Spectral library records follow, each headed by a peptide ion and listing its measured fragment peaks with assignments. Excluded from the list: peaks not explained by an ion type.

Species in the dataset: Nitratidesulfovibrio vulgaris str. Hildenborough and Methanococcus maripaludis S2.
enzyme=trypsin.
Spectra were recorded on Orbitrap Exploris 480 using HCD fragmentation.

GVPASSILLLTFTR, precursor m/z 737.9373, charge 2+
(120.081,19) (Imm-F)
(129.103,40) (a2)
(141.103,34) (internal-PA-28)
(157.098,6) (b2)
(169.098,46) (internal-PA)
(175.120,11) (y1)
(238.118,7) (internal-PAS-18)
(254.151,8) (b3)
(256.130,30) (internal-PAS)
(276.168,6) (y2)
(343.163,20) (internal-PASS)
(423.236,13) (y3)
(456.249,19) (internal-PASSI)
(524.286,38) (y4)
(569.332,19) (internal-PASSIL)
(637.370,50) (y5)
(650.887,10) (y12-18^2)
(659.893,30) (y12^2)
(660.396,35) (y12^2 M+1)
(750.455,65) (y6)
(863.540,100) (y7)
(976.628,27) (y8)
(1063.656,35) (y9)
(1150.689,71) (y10)
(1221.726,31) (y11)
(1318.782,19) (y12)
Assignment confidence: 0.99

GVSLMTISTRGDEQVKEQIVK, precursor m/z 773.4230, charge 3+
(129.103,87) (a2)
(147.113,16) (y1)
(157.098,28) (b2)
(173.129,23) (internal-SL-28)
(201.124,22) (internal-SL)
(226.120,18) (b3-18)
(244.130,33) (b3)
(339.204,24) (b4-18)
(357.216,10) (b4)
(616.372,8) (y5)
(692.384,10) (y18^3)
(721.392,19) (y19^3)
(744.473,7) (y6)
(765.416,14) (y13^2)
(767.418,11) (precursor-18^3)
(808.937,31) (y14^2)
(865.481,39) (y15^2)
(907.006,8) (y16-18^2)
(916.004,98) (y16^2)
(972.517,10) (y17-18^2)
(981.525,100) (y17^2)
(1038.070,26) (y18^2)
(1073.083,11) (y19-17^2)
(1081.591,63) (y19^2)
Assignment confidence: 0.99

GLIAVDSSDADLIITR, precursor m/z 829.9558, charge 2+
(143.118,12) (a2)
(157.134,3) (internal-IA-28)
(171.113,12) (b2)
(175.119,7) (y1)
(185.129,8) (internal-IA)
(276.167,8) (y2)
(284.197,44) (b3)
(286.141,4) (internal-AVD)
(327.240,6) (a4)
(355.235,36) (b4)
(389.251,15) (y3)
(399.225,3) (internal-IAVD)
(426.310,7) (a5)
(454.304,7) (b5)
(502.338,7) (y4)
(615.420,17) (y5)
(730.450,7) (y6)
(801.488,16) (y7)
(916.514,14) (y8)
(1003.546,24) (y9)
(1090.577,37) (y10)
(1187.593,7) (y11-18)
(1205.604,100) (y11)
(1286.654,2) (y12-18)
(1304.672,44) (y12)
(1357.688,2) (y13-18)
(1375.711,36) (y13)
(1488.793,2) (y14)
Assignment confidence: 0.99